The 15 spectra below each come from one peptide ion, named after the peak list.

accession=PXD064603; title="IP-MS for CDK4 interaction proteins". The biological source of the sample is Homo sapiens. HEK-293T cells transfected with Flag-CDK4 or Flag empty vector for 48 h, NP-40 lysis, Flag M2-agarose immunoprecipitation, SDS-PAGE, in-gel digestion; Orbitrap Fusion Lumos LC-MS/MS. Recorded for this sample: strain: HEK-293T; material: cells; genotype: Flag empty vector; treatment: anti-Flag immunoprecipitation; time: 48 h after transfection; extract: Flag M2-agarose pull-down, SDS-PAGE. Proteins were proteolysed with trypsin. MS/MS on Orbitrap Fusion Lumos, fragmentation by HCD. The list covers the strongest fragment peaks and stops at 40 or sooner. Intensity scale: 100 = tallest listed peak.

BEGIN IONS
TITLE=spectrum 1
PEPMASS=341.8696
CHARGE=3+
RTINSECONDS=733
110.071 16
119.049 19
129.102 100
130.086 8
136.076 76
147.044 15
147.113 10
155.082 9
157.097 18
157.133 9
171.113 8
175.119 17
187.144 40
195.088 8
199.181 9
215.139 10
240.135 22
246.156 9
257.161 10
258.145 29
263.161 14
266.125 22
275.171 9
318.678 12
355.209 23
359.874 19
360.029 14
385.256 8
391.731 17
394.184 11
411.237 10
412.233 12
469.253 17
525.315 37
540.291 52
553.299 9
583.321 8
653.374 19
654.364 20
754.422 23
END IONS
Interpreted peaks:
y1 +K	147.113
y2 +Q	275.171
y3 +H	412.233
y4 +G	469.253
y5 +A	540.291
y6 +L	653.374
y7 +T	754.422
b2 +IG	171.113
y1-18	129.102
y1-17	130.086
y2-18	257.161
y2-17	258.145
y6-17^2+	318.678
AGH internal	266.125
AGHQ internal	394.184
imm H	110.071
Proposed peptides: {"IGVTLAGHQK": "almost certain, 99%"}
Matched intensity: 45%
Observed mass: 1022.587 Da
Residues the ladder does not order: I1-G2

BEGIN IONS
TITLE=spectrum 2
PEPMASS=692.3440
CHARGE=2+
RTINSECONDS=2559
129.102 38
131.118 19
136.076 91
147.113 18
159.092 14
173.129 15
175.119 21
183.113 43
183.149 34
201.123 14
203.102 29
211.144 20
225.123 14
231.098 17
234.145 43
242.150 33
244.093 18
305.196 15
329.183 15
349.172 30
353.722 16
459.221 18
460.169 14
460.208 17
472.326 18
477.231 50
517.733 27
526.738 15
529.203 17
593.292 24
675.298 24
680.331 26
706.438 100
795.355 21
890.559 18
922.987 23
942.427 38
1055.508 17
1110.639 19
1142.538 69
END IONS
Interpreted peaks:
y1 +K	147.113
y2 +S	234.145
y5 +PDF	593.292
y6 +S	680.331
y7 +D	795.355
y8 +F	942.427
y9 +L	1055.508
y10 +S	1142.538
b2 +LQ	242.150
b3 +S	329.183
y1-18	129.102
b2-17	225.123
Proposed peptides: {"LQSLFDSPDFSK": "almost certain, 98%"}
Matched intensity: 32%
Observed mass: 1382.673 Da
Residues the ladder does not order: L1-Q2, P8-F10

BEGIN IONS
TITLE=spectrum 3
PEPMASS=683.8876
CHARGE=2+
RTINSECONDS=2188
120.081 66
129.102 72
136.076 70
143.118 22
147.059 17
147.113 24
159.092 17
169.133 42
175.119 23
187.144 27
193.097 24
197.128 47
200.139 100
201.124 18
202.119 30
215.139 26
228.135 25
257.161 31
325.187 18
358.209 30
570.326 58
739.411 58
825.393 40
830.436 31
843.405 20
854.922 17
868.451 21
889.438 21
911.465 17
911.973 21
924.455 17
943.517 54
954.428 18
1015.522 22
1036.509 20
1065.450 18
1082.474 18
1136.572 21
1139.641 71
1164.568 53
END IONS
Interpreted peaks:
y1 +K	147.113
y7	830.436
y8 +I	943.517
y10 +PV	1139.641
y10^2+	570.326
b2 +NI	228.135
b3 +P	325.187
y1-18	129.102
a2	200.139
Proposed peptides: {"NIPVINDNVQIK": "highly likely, 90%"}
Matched intensity: 34%
Observed mass: 1365.761 Da
Residues the ladder does not order: N1-I2, N6-I11

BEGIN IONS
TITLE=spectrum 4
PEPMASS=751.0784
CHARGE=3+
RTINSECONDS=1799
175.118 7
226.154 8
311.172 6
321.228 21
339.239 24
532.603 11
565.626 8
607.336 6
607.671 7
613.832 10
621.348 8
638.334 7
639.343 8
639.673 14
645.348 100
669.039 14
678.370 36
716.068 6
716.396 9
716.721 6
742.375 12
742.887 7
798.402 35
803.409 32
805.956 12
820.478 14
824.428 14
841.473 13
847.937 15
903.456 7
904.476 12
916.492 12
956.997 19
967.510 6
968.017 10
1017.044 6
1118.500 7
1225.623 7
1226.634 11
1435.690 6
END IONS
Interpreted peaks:
y13	1435.690
y15^2+ +AV	803.409
y18^2+ +PPL	956.997
y18^3+	638.334
b2 +KP	226.154
b3 +L	339.239
b15^2+	805.956
b16^2+ +A	841.473
b18^2+ +HD	967.510
b19^2+ +V	1017.044
b3-18	321.228
b18^2+ isotope	968.017
Proposed peptides: {"KPLPPLAVPQRPNSDAHDVIS": "highly likely, 90%"}
Matched intensity: 29%
Observed mass: 2250.213 Da
Residues the ladder does not order: K1-P2, P4-L6, A7-V8, P9-D15, H17-D18, I20-S21

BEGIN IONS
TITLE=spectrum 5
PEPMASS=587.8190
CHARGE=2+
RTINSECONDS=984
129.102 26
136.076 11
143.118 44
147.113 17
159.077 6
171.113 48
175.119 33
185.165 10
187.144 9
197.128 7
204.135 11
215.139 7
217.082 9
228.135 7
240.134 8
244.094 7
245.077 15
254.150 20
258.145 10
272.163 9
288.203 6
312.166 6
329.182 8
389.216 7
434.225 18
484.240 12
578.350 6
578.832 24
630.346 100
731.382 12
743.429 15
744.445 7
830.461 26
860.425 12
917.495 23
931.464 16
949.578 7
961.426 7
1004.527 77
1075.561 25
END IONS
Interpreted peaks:
y1 +K	147.113
y4 +SAE	434.225
y6 +PV	630.346
y7 +L	743.429
y8 +S	830.461
y9 +S	917.495
y10 +S	1004.527
y11 +A	1075.561
b2 +VA	171.113
b3 +S	258.145
y1-18	129.102
y3-18	329.182
b3-18	240.134
a2	143.118
AS internal	159.077
PV internal	197.128
PVSAE internal	484.240
Proposed peptides: {"VASSSLPVSAEK": "almost certain, 99%"}
Matched intensity: 64%
Observed mass: 1173.623 Da
Residues the ladder does not order: P7-V8, S9-E11

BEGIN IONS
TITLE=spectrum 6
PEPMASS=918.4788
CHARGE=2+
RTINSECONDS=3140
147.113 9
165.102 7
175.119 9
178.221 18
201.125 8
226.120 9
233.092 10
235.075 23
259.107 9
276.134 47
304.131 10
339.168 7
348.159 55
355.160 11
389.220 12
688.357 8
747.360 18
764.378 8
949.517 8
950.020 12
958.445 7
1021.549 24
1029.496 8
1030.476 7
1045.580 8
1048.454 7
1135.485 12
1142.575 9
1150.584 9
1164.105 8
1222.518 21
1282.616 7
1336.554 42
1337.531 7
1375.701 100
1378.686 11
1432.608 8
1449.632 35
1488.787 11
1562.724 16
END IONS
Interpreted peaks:
y1 +R	175.119
y9	1021.549
y10 +E	1150.584
y12 +PQ	1375.701
y12^2+	688.357
y13 +I	1488.787
b2 +M[Oxidation]S	235.075
b3 +I	348.159
PQE internal	355.160
Proposed peptides: {"M[Oxidation]SIIPQEPVLFTGTMR": "highly likely, 90%"}
Matched intensity: 38%
Observed mass: 1834.943 Da
Residues the ladder does not order: M1-S2, P5-Q6, P8-M15

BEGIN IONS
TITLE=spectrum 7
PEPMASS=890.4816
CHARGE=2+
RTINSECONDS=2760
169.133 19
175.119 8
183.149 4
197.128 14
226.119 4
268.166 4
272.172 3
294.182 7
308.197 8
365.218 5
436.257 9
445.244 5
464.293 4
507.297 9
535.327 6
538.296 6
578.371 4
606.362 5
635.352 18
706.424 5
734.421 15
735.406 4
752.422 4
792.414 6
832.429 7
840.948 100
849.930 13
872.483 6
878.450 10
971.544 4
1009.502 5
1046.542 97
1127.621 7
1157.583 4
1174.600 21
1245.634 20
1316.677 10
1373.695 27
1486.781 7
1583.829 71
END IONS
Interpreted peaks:
y1 +R	175.119
y7	878.450
y9 +PA	1046.542
y10 +Q	1174.600
y11 +A	1245.634
y12 +A	1316.677
y13 +G	1373.695
y14 +L	1486.781
y15 +P	1583.829
y15^2+	792.414
y16^2+ +P	840.948
b2 +VP	197.128
b3 +P	294.182
b6 +LGA	535.327
b7 +A	606.362
b8 +Q	734.421
y10-17	1157.583
y16-17^2+	832.429
a2	169.133
a7	578.371
a8	706.424
QP internal	226.119
PLG internal	268.166
PPL internal	308.197
PPLG internal	365.218
PPLGA internal	436.257
PLGAAQ internal	538.296
Proposed peptides: {"VPPLGAAQPAPAWTTFR": "almost certain, 99%"}
Matched intensity: 86%
Observed mass: 1778.949 Da
Residues the ladder does not order: P9-A10, P11-F16

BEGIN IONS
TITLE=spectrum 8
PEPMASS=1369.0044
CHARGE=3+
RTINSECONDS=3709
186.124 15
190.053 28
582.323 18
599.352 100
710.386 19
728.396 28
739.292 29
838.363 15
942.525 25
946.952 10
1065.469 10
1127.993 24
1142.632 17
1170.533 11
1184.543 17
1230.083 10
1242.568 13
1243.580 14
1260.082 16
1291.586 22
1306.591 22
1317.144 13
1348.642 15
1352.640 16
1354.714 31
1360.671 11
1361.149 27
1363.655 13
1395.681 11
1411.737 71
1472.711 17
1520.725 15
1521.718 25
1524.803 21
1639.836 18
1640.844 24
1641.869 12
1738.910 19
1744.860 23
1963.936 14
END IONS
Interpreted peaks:
y5	599.352
y6 +E	728.396
y8 +TI	942.525
y10 +SL	1142.632
y12 +PD	1354.714
y13 +G	1411.737
y14 +I	1524.803
y15 +D	1639.836
y16 +V	1738.910
b1 +[Acetyl]-M[Oxidation]	190.053
b11	1306.591
y5-17	582.323
y6-18	710.386
GK internal	186.124
y15 isotope	1640.844
Proposed peptides: {"[Acetyl]-M[Oxidation]EDGKPVWAPHPTDGFQMGNIVDIGPDSLTIEPLNQK": "highly likely, 85%"}
Matched intensity: 53%
Observed mass: 4103.991 Da
Residues the ladder does not order: E2-H11, P12-I21, P26-D27, S28-L29, T30-I31, P33-K37

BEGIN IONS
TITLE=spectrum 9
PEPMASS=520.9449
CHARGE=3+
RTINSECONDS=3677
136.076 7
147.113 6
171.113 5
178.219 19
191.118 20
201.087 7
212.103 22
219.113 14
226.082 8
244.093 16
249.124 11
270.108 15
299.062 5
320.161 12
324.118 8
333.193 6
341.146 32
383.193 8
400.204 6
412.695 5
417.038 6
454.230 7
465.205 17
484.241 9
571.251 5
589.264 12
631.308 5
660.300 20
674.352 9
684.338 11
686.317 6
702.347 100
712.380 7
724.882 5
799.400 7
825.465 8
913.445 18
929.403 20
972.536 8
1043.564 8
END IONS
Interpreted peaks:
y1 +K	147.113
y2 +W	333.193
y5 +EHL	712.380
y6 +L	825.465
y7 +F	972.536
y8 +A	1043.564
b2 +LG	171.113
Proposed peptides: {"LGFAEAFLEHLWK": "highly likely, 90%"}
Matched intensity: 9%
Observed mass: 1559.813 Da
Residues the ladder does not order: L1-G2, F3-E5, E9-L11

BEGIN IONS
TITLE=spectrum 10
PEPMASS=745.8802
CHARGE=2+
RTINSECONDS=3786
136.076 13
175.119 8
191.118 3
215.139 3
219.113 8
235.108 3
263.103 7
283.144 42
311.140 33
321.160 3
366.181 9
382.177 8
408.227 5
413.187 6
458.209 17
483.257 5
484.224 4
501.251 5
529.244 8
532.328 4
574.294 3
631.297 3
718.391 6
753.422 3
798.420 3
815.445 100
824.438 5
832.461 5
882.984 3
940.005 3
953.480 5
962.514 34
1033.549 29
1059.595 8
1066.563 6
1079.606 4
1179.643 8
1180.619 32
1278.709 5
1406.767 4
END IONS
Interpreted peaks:
y1 +R	175.119
y4 +ILM	532.328
y6 +GE	718.391
y7 +P	815.445
y7^2+	408.227
y8 +F	962.514
y9 +A	1033.549
y10 +F	1180.619
b2 +FY	311.140
b3 +F	458.209
b4 +A	529.244
y7-17	798.420
a2	283.144
a4	501.251
FA-28 internal	191.118
FA internal	219.113
FAF internal	366.181
YFA internal	382.177
imm Y	136.076
Proposed peptides: {"FYFAFPGEILMR": "almost certain, 99%"}
Matched intensity: 79%
Observed mass: 1489.746 Da
Residues the ladder does not order: F1-Y2, G7-E8, I9-M11

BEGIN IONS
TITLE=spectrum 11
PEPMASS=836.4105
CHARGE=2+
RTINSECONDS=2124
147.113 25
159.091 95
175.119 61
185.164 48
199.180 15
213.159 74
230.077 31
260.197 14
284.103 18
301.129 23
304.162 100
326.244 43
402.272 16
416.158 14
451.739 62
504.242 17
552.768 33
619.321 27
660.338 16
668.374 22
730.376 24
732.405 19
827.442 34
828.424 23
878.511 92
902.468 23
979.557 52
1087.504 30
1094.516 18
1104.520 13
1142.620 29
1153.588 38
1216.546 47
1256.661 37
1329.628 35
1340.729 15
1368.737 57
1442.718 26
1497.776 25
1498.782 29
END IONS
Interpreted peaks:
y1 +K	147.113
y2 +I	260.197
y4 +AA	402.272
y6 +HE	668.374
y8 +PL	878.511
y9 +T	979.557
y10 +Y	1142.620
y11 +N	1256.661
b2 +DN	230.077
b3 +W	416.158
PLHEAA internal	619.321
imm W	159.091
Proposed peptides: {"DNWNYTPLHEAAIK": "almost certain, 99%"}
Matched intensity: 32%
Observed mass: 1670.806 Da
Residues the ladder does not order: D1-N2, P7-L8, H9-E10

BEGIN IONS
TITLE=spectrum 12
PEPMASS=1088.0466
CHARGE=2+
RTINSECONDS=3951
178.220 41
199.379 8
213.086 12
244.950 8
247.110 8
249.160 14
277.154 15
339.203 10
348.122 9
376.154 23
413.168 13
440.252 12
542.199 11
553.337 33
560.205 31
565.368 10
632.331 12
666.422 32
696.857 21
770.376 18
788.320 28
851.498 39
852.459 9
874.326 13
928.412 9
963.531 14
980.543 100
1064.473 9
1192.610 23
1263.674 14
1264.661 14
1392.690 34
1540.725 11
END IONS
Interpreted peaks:
b4	440.252
b5 +I	553.337
b6 +L	666.422
b8 +GQ	851.498
b9 +E	980.543
b11 +PD	1192.610
b12 +A	1263.674
b13 +E	1392.690
b9-17	963.531
PD internal	213.086
M[Oxidation]V internal	247.110
YL-28 internal	249.160
YL internal	277.154
PIQ internal	339.203
AEM[Oxidation] internal	348.122
EM[Oxidation]V internal	376.154
EPDA internal	413.168
PDAEM[Oxidation] internal	560.205
PIQIL internal	565.368
Proposed peptides: {"TPIQILGQEPDAEM[Oxidation]VEYLI": "highly likely, 90%"}
Matched intensity: 68%
Observed mass: 2174.079 Da
Residues the ladder does not order: T1-Q4, G7-Q8, P10-D11, M14-I19

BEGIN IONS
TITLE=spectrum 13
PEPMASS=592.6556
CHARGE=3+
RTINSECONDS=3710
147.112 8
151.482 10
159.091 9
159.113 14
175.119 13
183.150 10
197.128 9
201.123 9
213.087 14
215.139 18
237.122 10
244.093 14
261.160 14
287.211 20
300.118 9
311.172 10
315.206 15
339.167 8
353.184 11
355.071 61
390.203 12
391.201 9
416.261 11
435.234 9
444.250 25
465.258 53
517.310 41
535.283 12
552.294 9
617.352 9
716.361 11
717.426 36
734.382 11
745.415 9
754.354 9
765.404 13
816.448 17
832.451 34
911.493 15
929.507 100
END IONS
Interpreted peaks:
y1 +R	175.119
y3 +QL	416.261
y4 +T	517.310
y6 +SL	717.426
y7 +D	832.451
y8 +P	929.507
y8^2+	465.258
b2 +EN	244.093
y8-18	911.493
b3-18	339.167
b6-18	716.361
LT-18 internal	197.128
SL internal	201.123
PD internal	213.087
LT internal	215.139
PDS internal	300.118
Proposed peptides: {"ENLLTYLPDSLTQLR": "almost certain, 99%"}
Matched intensity: 54%
Observed mass: 1774.945 Da
Residues the ladder does not order: E1-N2, L3-L7, S10-L11, Q13-L14

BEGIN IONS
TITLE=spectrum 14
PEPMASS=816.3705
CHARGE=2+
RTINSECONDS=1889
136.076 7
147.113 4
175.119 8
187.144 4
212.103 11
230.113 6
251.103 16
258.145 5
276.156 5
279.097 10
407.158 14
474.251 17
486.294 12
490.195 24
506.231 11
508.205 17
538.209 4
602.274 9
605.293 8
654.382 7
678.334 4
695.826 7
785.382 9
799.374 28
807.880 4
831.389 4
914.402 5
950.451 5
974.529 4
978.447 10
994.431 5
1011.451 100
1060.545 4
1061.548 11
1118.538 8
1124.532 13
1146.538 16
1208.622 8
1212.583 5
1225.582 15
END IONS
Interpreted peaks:
y1 +R	175.119
y4 +PAM	474.251
y5 +M	605.293
y7 +GH	799.374
y8 +D	914.402
y9 +P	1011.451
y9^2+	506.231
y10 +L	1124.532
y11 +T	1225.582
b2 +DY	279.097
b3 +Q	407.158
b4 +T	508.205
y9-17	994.431
b4-18	490.195
a2	251.103
QT-18 internal	212.103
QT internal	230.113
PDGHM internal	538.209
imm Y	136.076
Proposed peptides: {"DYQTLPDGHMPAMR": "almost certain, 99%"}
Matched intensity: 68%
Observed mass: 1630.726 Da
Residues the ladder does not order: D1-Y2, G8-H9, P11-M13

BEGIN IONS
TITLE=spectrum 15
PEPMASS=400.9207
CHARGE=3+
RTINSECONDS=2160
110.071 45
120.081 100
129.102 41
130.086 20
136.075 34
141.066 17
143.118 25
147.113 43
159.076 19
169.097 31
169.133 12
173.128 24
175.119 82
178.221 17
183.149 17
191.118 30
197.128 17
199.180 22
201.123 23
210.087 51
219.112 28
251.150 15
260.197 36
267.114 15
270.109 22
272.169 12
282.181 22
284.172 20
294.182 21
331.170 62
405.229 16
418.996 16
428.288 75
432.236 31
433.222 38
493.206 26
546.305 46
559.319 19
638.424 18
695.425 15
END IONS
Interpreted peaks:
y1 +K	147.113
y2 +L	260.197
y4 +PA	428.288
y6 +PL	638.424
y1-18	129.102
y1-17	130.086
b4-18	432.236
b4-17	433.222
b5-17	546.305
LPA internal	282.181
imm H	110.071
Proposed peptides: {"QLAHLPLPALK": "highly likely, 90%"}
Matched intensity: 34%
Observed mass: 1199.740 Da
Residues the ladder does not order: Q1-L5, P6-L7, P8-A9